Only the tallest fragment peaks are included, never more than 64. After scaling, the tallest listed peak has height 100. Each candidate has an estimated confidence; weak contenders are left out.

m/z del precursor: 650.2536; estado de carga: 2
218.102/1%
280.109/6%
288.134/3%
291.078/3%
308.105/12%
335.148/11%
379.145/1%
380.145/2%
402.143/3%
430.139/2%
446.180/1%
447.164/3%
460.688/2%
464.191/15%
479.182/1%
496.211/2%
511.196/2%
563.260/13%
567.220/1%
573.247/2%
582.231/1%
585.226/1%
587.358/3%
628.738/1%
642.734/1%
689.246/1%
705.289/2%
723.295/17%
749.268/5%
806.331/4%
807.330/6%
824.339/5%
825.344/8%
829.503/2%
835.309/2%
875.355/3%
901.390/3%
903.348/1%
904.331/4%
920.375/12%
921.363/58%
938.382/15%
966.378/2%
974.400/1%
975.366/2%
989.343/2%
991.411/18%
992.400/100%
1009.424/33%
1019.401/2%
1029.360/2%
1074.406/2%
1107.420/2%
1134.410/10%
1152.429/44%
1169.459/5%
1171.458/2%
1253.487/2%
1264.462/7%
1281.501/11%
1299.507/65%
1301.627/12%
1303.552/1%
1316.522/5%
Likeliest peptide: no peptide assigned

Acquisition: Derived from Homo sapiens. The protein sample was treated with trypsin for digestion. For these measurements the instrument was timsTOF Pro. Note that fragments of known charge are reported as if singly charged.